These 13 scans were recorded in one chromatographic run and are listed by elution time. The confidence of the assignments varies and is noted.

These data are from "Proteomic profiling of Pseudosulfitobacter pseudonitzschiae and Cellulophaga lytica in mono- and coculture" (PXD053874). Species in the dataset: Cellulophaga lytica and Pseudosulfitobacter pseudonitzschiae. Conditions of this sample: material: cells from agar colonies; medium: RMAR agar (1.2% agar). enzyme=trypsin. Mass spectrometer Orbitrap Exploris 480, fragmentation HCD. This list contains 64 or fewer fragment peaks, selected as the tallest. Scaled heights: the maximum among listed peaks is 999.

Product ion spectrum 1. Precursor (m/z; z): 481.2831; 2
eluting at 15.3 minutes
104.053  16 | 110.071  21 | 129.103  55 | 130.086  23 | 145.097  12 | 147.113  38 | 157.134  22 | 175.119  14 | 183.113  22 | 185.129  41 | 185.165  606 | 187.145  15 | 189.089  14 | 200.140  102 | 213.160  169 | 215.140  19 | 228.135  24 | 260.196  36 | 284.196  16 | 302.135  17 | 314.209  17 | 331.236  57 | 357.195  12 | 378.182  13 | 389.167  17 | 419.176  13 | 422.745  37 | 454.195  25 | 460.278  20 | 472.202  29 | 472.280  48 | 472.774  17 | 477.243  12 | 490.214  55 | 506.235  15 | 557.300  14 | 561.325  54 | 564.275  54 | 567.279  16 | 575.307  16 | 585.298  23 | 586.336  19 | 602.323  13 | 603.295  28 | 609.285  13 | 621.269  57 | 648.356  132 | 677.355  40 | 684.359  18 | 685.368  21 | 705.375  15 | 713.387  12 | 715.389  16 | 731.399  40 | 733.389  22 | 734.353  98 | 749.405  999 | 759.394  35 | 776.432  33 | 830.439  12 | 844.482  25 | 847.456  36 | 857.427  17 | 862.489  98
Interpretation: VITSTEALK (99%)
Modifications: none | Explained intensity: 73% | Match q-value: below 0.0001 | Taxon: Cellulophaga lytica | Neutral mass: 960.552 Da
Peak identities: [(749.41, "y7"), (185.17, "a2"), (213.16, "b2"), (648.36, "y6"), (862.49, "y8"), (331.24, "y3"), (129.10, "y1-H2O"), (561.33, "y5"), (472.28, "prec-H2O++"), (185.13, "AL internal"), (731.40, "y7-H2O"), (147.11, "y1"), (422.75, "y8-H2O++"), (260.20, "y2"), (844.48, "y8-H2O"), (130.09, "y1-NH3"), (157.13, "AL-CO internal"), (460.28, "y4"), (215.14, "IT internal"), (684.36, "b7-H2O"), (314.21, "b3"), (389.17, "STEA internal"), (302.14, "TEA internal"), (472.77, "prec-NH3++"), (187.15, "IT-CO internal"), (189.09, "TS internal"), (419.18, "TSTE internal")]

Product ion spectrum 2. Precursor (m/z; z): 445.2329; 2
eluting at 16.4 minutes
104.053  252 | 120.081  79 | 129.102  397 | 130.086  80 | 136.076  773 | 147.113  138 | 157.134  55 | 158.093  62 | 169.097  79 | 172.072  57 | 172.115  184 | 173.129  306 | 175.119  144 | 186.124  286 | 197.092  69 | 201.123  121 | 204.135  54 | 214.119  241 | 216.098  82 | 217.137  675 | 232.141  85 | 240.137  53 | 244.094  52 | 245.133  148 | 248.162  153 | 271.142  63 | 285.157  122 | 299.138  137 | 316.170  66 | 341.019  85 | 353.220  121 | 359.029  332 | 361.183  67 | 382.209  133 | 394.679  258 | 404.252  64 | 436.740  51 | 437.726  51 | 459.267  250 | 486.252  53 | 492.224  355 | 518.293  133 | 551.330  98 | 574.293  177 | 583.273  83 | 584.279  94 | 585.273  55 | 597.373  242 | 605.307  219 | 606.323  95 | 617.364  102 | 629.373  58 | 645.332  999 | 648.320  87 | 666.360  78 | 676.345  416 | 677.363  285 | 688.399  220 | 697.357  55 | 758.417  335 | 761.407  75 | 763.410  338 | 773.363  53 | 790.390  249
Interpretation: VNALMEGR (99%)
Modifications: none | Explained intensity: 24% | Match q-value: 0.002 | Taxon: Cellulophaga lytica | Neutral mass: 888.451 Da
Peak identities: [(676.35, "y6"), (492.22, "y4"), (186.12, "a2"), (104.05, "imm(M)"), (790.39, "y7"), (214.12, "b2"), (605.31, "y5"), (175.12, "y1"), (285.16, "b3"), (232.14, "y2"), (197.09, "b2-NH3"), (361.18, "y3"), (316.17, "ALM internal"), (158.09, "y1-NH3"), (773.36, "y7-NH3")]

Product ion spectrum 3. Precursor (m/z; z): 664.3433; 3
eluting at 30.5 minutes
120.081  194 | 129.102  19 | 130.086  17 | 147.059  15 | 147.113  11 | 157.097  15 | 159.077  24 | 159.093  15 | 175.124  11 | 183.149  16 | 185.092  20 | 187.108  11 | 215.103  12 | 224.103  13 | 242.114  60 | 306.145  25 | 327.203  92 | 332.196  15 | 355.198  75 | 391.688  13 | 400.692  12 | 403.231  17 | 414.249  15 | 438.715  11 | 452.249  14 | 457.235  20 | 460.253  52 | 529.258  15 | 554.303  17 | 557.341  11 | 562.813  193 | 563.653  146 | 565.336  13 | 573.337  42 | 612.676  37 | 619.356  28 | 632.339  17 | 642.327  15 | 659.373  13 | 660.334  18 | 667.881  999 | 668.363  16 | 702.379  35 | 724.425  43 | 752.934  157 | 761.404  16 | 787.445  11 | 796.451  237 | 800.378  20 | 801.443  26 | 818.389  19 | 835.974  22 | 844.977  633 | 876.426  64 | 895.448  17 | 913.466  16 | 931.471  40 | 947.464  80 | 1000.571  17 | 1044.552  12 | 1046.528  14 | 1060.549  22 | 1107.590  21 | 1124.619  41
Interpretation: DKDAVTSTLLAC[+71.0371]EIGANAK (90%)
Taxon: Cellulophaga lytica | Neutral mass: 1990.008 Da
Peak identities: [(947.46, "y9"), (876.43, "y8"), (460.25, "y5"), (573.34, "y6"), (931.47, "b9"), (702.38, "y7"), (1060.55, "y10"), (800.38, "b8-H2O"), (457.24, "b9-H2O++"), (129.10, "y1-H2O"), (818.39, "b8"), (403.23, "y4"), (130.09, "y1-NH3"), (913.47, "b9-H2O"), (332.20, "y3"), (529.26, "b5"), (400.69, "b8-H2O++"), (1044.55, "b10"), (438.72, "y8++"), (147.11, "y1")]

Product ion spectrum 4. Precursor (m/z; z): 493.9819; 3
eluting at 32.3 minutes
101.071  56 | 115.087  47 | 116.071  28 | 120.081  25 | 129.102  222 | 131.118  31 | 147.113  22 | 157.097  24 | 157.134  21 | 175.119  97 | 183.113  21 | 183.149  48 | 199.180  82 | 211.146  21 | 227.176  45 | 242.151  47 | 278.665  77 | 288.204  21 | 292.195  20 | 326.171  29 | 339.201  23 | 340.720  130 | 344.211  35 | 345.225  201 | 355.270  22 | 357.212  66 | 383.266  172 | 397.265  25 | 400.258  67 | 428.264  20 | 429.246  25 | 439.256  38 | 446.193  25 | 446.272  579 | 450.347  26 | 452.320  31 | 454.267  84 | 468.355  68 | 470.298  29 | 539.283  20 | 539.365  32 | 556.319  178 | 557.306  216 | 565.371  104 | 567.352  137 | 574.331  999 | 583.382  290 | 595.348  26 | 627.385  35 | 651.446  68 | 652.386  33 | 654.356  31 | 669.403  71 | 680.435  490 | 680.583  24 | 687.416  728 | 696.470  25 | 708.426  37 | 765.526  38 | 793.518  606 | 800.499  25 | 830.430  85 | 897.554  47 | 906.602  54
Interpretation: LLKLDPIIQTGIR (99%)
Modifications: none | Explained intensity: 82% | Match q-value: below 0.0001 | Taxon: Cellulophaga lytica | Neutral mass: 1478.924 Da
Peak identities: [(574.33, "y5"), (687.42, "y6"), (793.52, "b7"), (446.27, "y4"), (680.44, "b6"), (583.38, "b5"), (557.31, "y5-NH3"), (345.23, "y3"), (556.32, "y5-H2O"), (340.72, "b6++"), (565.37, "b5-H2O"), (175.12, "y1"), (454.27, "KLDP internal"), (199.18, "a2"), (278.67, "y5-H2O++"), (669.40, "y6-H2O"), (468.36, "b4"), (357.21, "KLD internal"), (101.07, "imm(Q)"), (906.60, "b8"), (183.15, "PI-CO internal"), (242.15, "IQ internal"), (897.55, "y8"), (227.18, "b2"), (765.53, "a7"), (439.26, "LDPI internal"), (627.39, "y11++"), (344.21, "y6++"), (470.30, "LKLD internal"), (326.17, "LDP internal"), (450.35, "b4-H2O"), (429.25, "y4-NH3"), (800.50, "y7"), (397.27, "b7++"), (355.27, "b3"), (211.15, "PI internal"), (288.20, "y2"), (292.20, "b5++"), (428.26, "y4-H2O")]

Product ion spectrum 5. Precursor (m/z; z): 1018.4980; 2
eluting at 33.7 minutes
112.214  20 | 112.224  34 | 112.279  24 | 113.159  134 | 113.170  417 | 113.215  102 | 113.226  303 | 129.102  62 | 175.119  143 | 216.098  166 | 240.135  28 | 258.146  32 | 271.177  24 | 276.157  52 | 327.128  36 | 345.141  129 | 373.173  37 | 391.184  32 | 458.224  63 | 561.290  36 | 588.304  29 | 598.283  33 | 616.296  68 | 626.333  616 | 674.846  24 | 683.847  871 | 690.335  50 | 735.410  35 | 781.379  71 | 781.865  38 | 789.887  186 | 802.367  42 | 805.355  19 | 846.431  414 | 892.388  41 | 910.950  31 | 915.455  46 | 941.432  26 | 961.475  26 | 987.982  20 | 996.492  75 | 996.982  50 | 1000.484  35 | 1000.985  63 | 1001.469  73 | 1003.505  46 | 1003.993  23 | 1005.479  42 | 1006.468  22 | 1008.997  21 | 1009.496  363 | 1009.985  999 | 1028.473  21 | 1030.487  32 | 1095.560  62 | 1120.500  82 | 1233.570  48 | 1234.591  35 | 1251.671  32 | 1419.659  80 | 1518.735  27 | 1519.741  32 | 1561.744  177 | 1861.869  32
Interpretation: NTEIPDDRSSWGGFSVLR (99%)
Modifications: none | Explained intensity: 65% | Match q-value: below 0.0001 | Taxon: Cellulophaga lytica | Neutral mass: 2034.981 Da
Peak identities: [(1009.99, "prec-NH3++"), (683.85, "y12++"), (626.33, "y11++"), (846.43, "y15++"), (1009.50, "prec-H2O++"), (789.89, "y14++"), (1561.74, "y14-NH3"), (216.10, "b2"), (175.12, "y1"), (345.14, "b3"), (781.38, "y14-NH3++"), (458.22, "b4"), (1095.56, "y10"), (327.13, "b3-H2O"), (735.41, "y7"), (1251.67, "y11"), (1861.87, "b17"), (910.95, "y16++"), (941.43, "b8"), (961.48, "y17++"), (674.85, "y12-H2O++"), (271.18, "y2-NH3"), (1028.47, "b9")]

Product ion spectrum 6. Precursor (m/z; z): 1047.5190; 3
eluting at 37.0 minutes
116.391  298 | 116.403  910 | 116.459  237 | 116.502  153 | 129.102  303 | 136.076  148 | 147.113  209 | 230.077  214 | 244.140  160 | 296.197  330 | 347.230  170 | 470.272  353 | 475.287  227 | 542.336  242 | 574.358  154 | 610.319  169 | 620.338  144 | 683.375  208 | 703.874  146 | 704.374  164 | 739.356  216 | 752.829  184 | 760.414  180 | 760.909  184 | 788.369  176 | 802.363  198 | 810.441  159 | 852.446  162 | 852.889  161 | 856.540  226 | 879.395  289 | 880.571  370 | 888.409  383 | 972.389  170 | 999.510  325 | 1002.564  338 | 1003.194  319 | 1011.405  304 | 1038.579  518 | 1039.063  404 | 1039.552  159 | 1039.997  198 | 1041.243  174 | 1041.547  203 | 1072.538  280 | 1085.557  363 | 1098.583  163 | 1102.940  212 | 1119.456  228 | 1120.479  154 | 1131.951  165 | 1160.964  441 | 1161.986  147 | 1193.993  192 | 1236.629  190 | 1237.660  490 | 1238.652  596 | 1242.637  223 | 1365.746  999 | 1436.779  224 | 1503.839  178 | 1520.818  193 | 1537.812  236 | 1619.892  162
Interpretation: EGGFQHNSDFKEQVTAPGLVFIEGGTFTK (90%)
Modifications: none | Explained intensity: 34% | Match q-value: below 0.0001 | Taxon: Cellulophaga lytica | Neutral mass: 3139.535 Da
Peak identities: [(1365.75, "y13"), (888.41, "b16++"), (999.51, "y9"), (129.10, "y1-H2O"), (879.40, "b16-H2O++"), (1537.81, "y15"), (1119.46, "b10"), (1436.78, "y14"), (739.36, "y7"), (147.11, "y1"), (683.38, "y13++"), (802.36, "b14++"), (1520.82, "y15-NH3"), (752.83, "b13++"), (760.91, "y15-NH3++"), (760.41, "y15-H2O++"), (972.39, "b9"), (610.32, "y6"), (1098.58, "y10"), (1619.89, "y16-NH3"), (852.45, "y8"), (852.89, "b15++"), (810.44, "y16-NH3++")]

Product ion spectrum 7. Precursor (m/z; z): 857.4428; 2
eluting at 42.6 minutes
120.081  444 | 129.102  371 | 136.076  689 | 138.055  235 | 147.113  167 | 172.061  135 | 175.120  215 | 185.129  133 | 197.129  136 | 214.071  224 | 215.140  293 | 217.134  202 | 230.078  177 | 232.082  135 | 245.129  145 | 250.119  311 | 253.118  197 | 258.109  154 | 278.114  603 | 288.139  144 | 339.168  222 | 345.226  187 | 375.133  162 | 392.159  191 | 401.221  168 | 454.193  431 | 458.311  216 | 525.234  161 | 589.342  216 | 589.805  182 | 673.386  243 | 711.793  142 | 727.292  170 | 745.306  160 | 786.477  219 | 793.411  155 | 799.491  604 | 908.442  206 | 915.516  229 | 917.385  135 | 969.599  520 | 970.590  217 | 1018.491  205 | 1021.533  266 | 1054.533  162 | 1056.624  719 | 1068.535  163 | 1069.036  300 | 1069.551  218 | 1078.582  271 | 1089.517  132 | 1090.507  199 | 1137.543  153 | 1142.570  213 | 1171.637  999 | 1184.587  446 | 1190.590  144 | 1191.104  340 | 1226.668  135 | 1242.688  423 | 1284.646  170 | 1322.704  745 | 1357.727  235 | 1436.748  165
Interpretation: ELNDADSIGPIMLGLR (90%)
Modifications: none | Explained intensity: 34% | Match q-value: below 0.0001 | Taxon: Cellulophaga lytica | Neutral mass: 1712.871 Da
Peak identities: [(1171.64, "y11"), (1056.62, "y10"), (799.49, "y7"), (969.60, "y9"), (454.19, "b4-H2O"), (1242.69, "y12"), (215.14, "a2"), (1357.73, "y13"), (339.17, "b3-H2O"), (458.31, "y4"), (589.34, "y5"), (175.12, "y1"), (345.23, "y3"), (727.29, "b7-H2O"), (525.23, "b5-H2O"), (745.31, "b7")]

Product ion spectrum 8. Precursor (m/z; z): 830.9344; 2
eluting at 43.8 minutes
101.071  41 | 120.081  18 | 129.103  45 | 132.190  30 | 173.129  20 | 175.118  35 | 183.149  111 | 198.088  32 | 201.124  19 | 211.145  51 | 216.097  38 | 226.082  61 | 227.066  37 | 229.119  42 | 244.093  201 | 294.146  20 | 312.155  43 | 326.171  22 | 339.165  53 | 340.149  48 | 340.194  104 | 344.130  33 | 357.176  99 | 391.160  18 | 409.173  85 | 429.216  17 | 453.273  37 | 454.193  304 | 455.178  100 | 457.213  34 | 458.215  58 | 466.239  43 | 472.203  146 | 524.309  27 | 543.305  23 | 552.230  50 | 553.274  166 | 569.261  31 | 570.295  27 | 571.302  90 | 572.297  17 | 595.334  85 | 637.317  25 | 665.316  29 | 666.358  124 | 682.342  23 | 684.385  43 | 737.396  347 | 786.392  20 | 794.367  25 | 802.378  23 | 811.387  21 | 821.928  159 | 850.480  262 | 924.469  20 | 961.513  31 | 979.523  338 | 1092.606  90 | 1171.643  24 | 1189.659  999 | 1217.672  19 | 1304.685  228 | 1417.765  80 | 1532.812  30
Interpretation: QDLDPIEIALSYQR (99%)
Modifications: none | Explained intensity: 85% | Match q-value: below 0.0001 | Taxon: Cellulophaga lytica | Neutral mass: 1659.854 Da
Peak identities: [(1189.66, "y10"), (737.40, "y6"), (979.52, "y8"), (454.19, "b4-H2O"), (850.48, "y7"), (1304.69, "y11"), (244.09, "b2"), (553.27, "y4"), (821.93, "prec-H2O++"), (472.20, "b4"), (666.36, "y5"), (183.15, "PI-CO internal"), (455.18, "b4-NH3"), (357.18, "b3"), (1092.61, "y9"), (595.33, "y10++"), (1417.77, "y12"), (226.08, "b2-H2O"), (339.17, "b3-H2O"), (211.15, "PI internal"), (552.23, "b5-NH3"), (340.15, "b3-NH3"), (466.24, "y3"), (229.12, "DL internal"), (101.07, "a1"), (216.10, "a2"), (453.27, "PIEI internal"), (227.07, "b2-NH3"), (175.12, "y1"), (569.26, "b5"), (961.51, "y8-H2O"), (1532.81, "y13"), (665.32, "b6-NH3"), (524.31, "PIEIA internal"), (1171.64, "y10-H2O"), (682.34, "b6"), (326.17, "LDP internal"), (811.39, "b7"), (924.47, "b8"), (173.13, "LS-CO internal"), (201.12, "LS internal")]

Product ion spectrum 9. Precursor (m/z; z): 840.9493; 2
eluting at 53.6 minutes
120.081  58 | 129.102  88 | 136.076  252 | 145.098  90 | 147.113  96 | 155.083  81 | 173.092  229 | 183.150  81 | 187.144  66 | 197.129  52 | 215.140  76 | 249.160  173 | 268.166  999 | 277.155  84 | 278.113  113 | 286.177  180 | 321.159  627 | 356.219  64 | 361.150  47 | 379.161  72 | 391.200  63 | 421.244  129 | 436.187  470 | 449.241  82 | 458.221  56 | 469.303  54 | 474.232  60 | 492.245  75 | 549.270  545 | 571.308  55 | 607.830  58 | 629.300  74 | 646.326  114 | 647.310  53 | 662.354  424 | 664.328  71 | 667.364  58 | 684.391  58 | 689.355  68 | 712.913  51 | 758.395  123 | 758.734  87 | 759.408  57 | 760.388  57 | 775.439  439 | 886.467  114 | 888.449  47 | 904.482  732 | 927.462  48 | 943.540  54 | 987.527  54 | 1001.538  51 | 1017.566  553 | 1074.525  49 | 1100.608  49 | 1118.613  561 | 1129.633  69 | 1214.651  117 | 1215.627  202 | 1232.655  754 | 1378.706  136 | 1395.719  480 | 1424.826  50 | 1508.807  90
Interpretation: ATLYNTIELLLDC[+71.0371]K (90%)
Taxon: Cellulophaga lytica | Neutral mass: 1679.884 Da
Peak identities: [(268.17, "b3-H2O"), (1232.66, "y10"), (904.48, "y7"), (321.16, "y2"), (1118.61, "y9"), (1017.57, "y8"), (549.27, "y4"), (1395.72, "y11"), (436.19, "y3"), (775.44, "y6"), (662.35, "y5"), (136.08, "imm(Y)"), (173.09, "b2"), (1215.63, "y10-NH3"), (286.18, "b3"), (249.16, "LY-CO internal"), (1378.71, "y11-NH3"), (421.24, "a4"), (1214.65, "y10-H2O"), (646.33, "b6-H2O"), (886.47, "y7-H2O"), (278.11, "YN internal"), (147.11, "y1"), (1508.81, "y12"), (145.10, "a2"), (129.10, "y1-H2O"), (277.16, "LY internal"), (449.24, "b4"), (155.08, "b2-H2O"), (215.14, "TL internal"), (492.25, "TLYN internal"), (379.16, "YNT internal"), (664.33, "b6"), (689.36, "y11-H2O++"), (187.14, "TL-CO internal"), (356.22, "IEL internal"), (391.20, "LYN internal"), (607.83, "y10-H2O++"), (759.41, "b7-H2O"), (760.39, "b7-NH3"), (458.22, "NTIE internal"), (469.30, "IELL internal"), (647.31, "b6-NH3"), (197.13, "TL-H2O internal"), (1001.54, "b9-H2O"), (1100.61, "y9-H2O"), (361.15, "YNT-H2O internal"), (888.45, "b8-H2O")]

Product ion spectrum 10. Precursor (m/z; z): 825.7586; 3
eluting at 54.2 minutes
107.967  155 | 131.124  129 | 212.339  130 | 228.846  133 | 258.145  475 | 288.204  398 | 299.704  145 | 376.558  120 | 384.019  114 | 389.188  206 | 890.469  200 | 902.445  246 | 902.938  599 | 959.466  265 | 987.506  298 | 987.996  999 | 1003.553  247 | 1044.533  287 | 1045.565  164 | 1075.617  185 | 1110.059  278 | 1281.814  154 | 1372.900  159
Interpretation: SGIMLGLGEQEEEVIKVMEDLR (90%)
Modifications: none | Explained intensity: 34% | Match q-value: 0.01 | Taxon: Cellulophaga lytica | Neutral mass: 2474.254 Da
Peak identities: [(258.15, "b3"), (288.20, "y2"), (987.51, "y17++"), (1003.55, "y8"), (902.45, "y15++"), (389.19, "b4"), (890.47, "y7")]

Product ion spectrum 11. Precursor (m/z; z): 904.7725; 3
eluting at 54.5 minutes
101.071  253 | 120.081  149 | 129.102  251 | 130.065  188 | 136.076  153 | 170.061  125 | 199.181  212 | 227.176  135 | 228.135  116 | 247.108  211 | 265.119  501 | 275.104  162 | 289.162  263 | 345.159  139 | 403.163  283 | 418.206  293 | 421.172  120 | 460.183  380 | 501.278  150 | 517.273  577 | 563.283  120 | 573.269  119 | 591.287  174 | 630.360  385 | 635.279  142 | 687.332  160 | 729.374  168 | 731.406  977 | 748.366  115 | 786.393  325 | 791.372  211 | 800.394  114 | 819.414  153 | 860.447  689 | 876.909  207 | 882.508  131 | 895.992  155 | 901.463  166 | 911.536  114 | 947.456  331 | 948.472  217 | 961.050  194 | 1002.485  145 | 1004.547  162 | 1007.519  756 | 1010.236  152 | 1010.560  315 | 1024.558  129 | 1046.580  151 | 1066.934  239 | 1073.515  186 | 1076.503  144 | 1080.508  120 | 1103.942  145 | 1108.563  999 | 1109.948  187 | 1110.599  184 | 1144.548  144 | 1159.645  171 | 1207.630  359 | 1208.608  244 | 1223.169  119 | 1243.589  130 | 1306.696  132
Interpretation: DVMSKDVAYAVVNLMEGVTNEGSGAR (60%)
Neutral mass: 2711.296 Da
Peak identities: [(947.46, "y10"), (791.37, "y8"), (136.08, "imm(Y)"), (1076.50, "y11"), (1080.51, "b10")]

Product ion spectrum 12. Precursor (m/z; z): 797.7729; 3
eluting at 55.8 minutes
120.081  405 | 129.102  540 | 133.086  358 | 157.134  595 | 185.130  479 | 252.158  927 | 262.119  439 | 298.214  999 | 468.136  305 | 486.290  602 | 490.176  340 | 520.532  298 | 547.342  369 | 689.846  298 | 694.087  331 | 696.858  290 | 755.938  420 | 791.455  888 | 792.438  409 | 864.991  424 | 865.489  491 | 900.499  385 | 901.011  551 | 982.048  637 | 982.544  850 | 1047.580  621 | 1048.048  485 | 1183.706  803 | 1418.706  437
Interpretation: ALLMYAFANNVLESVRIPELK (90%)
Modifications: none | Explained intensity: 57% | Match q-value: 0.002 | Taxon: Cellulophaga lytica | Neutral mass: 2390.297 Da
Peak identities: [(298.21, "b3"), (791.46, "y14++"), (982.54, "y17++ M+1"), (1183.71, "y10"), (982.05, "y17++"), (486.29, "y4"), (157.13, "a2"), (129.10, "y1-H2O"), (865.49, "y15++ M+1"), (185.13, "b2"), (864.99, "y15++"), (755.94, "y13++"), (120.08, "imm(F)"), (900.50, "y16++")]

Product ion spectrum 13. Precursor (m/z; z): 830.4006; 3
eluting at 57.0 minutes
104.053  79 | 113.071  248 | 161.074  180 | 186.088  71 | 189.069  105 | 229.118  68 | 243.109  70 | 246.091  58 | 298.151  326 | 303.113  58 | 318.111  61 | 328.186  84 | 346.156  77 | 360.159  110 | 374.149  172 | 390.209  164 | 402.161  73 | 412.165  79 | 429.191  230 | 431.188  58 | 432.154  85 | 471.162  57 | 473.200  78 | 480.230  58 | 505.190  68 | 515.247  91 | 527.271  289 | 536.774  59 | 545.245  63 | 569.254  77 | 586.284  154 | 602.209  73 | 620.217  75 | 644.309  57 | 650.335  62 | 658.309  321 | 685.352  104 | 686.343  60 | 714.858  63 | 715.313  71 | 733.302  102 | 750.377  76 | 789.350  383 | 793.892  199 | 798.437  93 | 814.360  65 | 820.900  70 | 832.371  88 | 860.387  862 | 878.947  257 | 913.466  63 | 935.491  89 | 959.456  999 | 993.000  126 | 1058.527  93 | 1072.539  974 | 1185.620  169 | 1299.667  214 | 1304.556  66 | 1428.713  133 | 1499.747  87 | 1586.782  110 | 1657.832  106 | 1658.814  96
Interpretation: GMGGAMDLVASAENIIVAMMHTNR (99%)
Modifications: none | Explained intensity: 77% | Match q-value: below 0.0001 | Taxon: Cellulophaga lytica | Neutral mass: 2488.180 Da
Peak identities: [(959.46, "y8"), (1072.54, "y9"), (860.39, "y7"), (789.35, "y6"), (658.31, "y5"), (527.27, "y4"), (878.95, "y16++"), (1299.67, "y11"), (793.89, "y14++"), (161.07, "a2"), (374.15, "b5"), (1185.62, "y10"), (390.21, "y3"), (1428.71, "y12"), (993.00, "y18++"), (1586.78, "y14"), (360.16, "MDL internal"), (189.07, "b2"), (733.30, "b8"), (1058.53, "y19++"), (935.49, "y17++"), (832.37, "b9"), (1499.75, "y13"), (328.19, "DLV internal"), (104.05, "imm(M)"), (346.16, "a5"), (750.38, "y13++"), (620.22, "b7"), (402.16, "SAEN internal"), (602.21, "b7-H2O"), (186.09, "GGA internal"), (820.90, "y15-NH3++"), (229.12, "DL internal"), (505.19, "b6"), (1304.56, "b14"), (814.36, "b9-H2O"), (714.86, "y12++"), (650.34, "y11++"), (318.11, "AMD internal"), (536.77, "y9++"), (480.23, "y8++"), (303.11, "b4"), (246.09, "b3")]